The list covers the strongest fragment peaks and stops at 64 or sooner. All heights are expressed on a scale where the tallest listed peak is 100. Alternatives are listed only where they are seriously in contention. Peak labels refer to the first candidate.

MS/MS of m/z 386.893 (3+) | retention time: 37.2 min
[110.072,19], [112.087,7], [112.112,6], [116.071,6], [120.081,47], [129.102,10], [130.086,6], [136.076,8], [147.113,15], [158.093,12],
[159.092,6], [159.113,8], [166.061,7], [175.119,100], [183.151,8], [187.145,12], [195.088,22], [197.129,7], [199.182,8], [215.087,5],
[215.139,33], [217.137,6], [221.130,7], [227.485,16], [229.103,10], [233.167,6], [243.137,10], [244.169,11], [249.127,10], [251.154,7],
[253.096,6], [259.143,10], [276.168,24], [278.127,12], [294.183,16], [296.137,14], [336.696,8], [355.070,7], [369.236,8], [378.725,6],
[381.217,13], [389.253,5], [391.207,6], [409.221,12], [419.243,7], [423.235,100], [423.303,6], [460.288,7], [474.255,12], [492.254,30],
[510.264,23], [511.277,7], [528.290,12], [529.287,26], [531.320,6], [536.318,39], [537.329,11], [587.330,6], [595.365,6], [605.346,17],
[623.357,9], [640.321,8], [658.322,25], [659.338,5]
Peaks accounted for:
| m/z | ion |
|---|---|
| 110.072 | H immonium |
| 112.087 | R-NH3 immonium |
| 120.081 | F immonium |
| 158.093 | y1-NH3+ |
| 175.119 | y1+ |
| 187.145 | TL-CO internal |
| 195.088 | b2+ |
| 197.129 | TL-H2O internal |
| 215.139 | TL internal |
| 259.143 | y2-NH3+ |
| 276.168 | y2+ |
| 278.127 | b3-H2O+ |
| 296.137 | b3+ |
| 381.217 | p-NH3+++ |
| 391.207 | b4-H2O+ |
| 409.221 | b4+ |
| 423.235 | y3+ |
| 492.254 | b5-H2O+ |
| 510.264 | b5+ |
| 536.318 | y4+ |
| 605.346 | b6-H2O+ |
| 623.357 | b6+ |
Peptide: GHTLTLIFTR
Est. probability: 0.99
Mods: none; Calculated monoisotopic mass: 1157.6557 Da; Cleavages seen: 8 of 9; Precursor neutral mass: 1157.657 Da; Order not shown by the fragments: G1-H2

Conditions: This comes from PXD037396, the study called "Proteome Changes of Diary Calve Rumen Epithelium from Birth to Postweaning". The analysed material came from Bos taurus. Conditions of this sample: strain: Holstein; material: rumen epithelium. Enzyme used for proteolysis: trypsin. Instrument and fragmentation method: Q Exactive HF, HCD.